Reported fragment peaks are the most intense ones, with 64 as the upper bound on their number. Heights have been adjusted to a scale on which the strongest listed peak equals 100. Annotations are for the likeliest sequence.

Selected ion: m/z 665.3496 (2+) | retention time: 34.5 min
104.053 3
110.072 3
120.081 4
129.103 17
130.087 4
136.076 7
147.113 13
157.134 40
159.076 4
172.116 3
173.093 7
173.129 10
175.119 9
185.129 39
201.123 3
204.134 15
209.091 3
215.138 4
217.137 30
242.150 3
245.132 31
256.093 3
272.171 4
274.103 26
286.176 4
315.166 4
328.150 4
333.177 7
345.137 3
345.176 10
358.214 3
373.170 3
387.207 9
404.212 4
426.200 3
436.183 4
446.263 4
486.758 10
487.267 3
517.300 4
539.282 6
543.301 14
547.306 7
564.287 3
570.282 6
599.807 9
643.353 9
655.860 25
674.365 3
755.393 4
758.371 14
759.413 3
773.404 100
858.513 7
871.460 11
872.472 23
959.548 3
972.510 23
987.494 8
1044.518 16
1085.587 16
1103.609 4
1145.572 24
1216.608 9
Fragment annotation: -
Suggested sequence: unknown

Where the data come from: The proteins were cleaved with trypsin. MS used: Q Exactive HF.